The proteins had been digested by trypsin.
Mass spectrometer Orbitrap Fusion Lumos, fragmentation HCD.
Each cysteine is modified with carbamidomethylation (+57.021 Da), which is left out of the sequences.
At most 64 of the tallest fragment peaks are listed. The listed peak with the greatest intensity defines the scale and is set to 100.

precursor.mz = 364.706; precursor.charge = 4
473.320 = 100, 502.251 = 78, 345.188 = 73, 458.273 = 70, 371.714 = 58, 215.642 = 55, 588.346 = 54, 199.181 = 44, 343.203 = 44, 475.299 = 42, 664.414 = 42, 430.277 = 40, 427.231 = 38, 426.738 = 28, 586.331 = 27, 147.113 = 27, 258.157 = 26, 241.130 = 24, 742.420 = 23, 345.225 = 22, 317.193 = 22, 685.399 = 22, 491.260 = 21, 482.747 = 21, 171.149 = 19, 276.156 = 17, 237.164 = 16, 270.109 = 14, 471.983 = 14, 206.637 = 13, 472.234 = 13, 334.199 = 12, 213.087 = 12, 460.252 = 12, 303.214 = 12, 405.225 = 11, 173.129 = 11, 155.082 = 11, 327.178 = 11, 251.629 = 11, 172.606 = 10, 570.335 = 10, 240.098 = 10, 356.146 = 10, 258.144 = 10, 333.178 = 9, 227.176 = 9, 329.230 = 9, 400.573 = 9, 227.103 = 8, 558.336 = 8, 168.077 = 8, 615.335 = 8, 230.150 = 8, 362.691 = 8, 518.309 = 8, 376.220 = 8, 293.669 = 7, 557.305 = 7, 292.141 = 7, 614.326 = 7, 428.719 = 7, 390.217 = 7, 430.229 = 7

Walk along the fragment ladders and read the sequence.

Since the precursor at m/z 364.706 has charge 4+, its neutral mass is 1454.795 Da.

We read the y series from the C-terminus, starting from water plus a proton (19.018):
y1 147.113: +128.095 = K
y2 303.214: +156.101 = R
y4 473.320: +170.106 = perhaps A + V, or G + L/I (order unknown)
y5 588.346: +115.026 = D
y6 685.399: +97.053 = P
y7 742.420: +57.021 = G
Last y ion to MH+: 713.38 = an open gap

b fragments, read from the N-terminus, starting with one proton (1.007):
b2 258.157: +257.150 = perhaps E + K, or R + T (order unknown)
b3 345.188: +87.031 = S
b4 458.273: +113.085 = L/I
b5 586.331: +128.058 = Q

Between the cleavages of b 586.331 and y 742.420, by the precursor mass: 128.06 = Q

Partial sequence: <gap 257.150>SLQQGPD<gap 170.106>RK. Mass does not tell L from I, so L stands for either.

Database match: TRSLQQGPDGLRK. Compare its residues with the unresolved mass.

257.150 Da is TR, whose residues add up to 257.149.
170.106 Da is GL, whose residues add up to 170.106.
Calculated mass 1454.795 Da; observed 1454.795 Da.

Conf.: very strong
Marked peaks: y1 +K (147.113) | y2 +R (303.214) | y4 +GL (473.320) | y4^2+ (237.164) | y5 +D (588.346) | y6 +P (685.399) | y6^2+ (343.203) | y7 +G (742.420) | y7^2+ (371.714) | b2 +TR (258.157) | b3 +S (345.188) | b4 +L (458.273) | b5 +Q (586.331) | b5^2+ (293.669) | y5-H2O (570.335) | y6-H2O^2+ (334.199) | y8-H2O^2+ (426.738) | y8-NH3^2+ (427.231) | y9-NH3^2+ (491.260) | b2-NH3 (241.130) | b3-H2O (327.178) | a3 (317.193) | a4 (430.277) | a5 (558.336) | int(GP) (155.082) | int(PD) (213.087) | int(GPD) (270.109)